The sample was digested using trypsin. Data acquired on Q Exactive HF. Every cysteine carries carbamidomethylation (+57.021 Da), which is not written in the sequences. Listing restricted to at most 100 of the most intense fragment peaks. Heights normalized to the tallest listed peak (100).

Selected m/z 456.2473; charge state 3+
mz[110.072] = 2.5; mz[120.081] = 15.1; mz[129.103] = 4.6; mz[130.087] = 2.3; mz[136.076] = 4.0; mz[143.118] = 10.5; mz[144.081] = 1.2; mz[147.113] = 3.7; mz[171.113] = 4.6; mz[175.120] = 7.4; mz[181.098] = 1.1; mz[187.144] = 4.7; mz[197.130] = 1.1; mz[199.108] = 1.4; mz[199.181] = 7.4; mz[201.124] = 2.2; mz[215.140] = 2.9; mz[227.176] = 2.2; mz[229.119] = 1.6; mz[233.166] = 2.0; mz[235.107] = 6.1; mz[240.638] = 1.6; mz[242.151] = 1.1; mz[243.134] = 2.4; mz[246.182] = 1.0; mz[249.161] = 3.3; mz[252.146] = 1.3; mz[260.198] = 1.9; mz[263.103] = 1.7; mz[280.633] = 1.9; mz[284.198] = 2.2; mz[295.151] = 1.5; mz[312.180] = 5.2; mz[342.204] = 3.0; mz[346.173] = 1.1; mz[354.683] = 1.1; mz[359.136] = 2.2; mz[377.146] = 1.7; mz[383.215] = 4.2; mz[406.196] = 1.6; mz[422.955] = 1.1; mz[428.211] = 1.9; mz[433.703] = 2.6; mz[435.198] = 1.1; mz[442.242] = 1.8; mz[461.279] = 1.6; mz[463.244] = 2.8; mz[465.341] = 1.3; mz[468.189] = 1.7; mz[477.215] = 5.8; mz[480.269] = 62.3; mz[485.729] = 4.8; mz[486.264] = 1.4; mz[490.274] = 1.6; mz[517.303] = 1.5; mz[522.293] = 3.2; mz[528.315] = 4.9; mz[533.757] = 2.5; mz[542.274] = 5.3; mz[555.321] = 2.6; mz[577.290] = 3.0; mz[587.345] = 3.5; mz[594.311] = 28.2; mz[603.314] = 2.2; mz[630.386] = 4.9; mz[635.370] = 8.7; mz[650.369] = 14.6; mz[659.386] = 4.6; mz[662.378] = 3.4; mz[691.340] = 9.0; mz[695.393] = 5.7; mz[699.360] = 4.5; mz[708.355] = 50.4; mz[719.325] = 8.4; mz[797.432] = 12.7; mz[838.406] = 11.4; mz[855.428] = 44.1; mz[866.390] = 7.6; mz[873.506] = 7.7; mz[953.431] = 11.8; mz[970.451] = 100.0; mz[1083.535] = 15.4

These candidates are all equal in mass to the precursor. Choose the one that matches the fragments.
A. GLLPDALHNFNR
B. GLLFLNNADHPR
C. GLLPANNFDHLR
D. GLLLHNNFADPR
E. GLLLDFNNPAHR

E - GLLLDFNNPAHR.

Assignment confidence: 99%
Peak annotations: y1 at 175.120, y2 at 312.180, y3 at 383.215, y4 at 480.269, y4(2+) at 240.638, y5 at 594.311, y6 at 708.355, y6(2+) at 354.683, y7 at 855.428, y8 at 970.451, y8(2+) at 485.729, y9 at 1083.535, y9(2+) at 542.274, b2 at 171.113, b3 at 284.198, y2-17 at 295.151, y4-17 at 463.244, y5-17 at 577.290, y8-17 at 953.431, y8-17(2+) at 477.215, y9-17(2+) at 533.757, a2 at 143.118, int LL-28 at 199.181, int LD-28 at 201.124, int LL at 227.176, int LD at 229.119, int DF-28 at 235.107, int DF at 263.103, int LLD at 342.204, int DFN at 377.146, Imm-H at 110.072, Imm-F at 120.081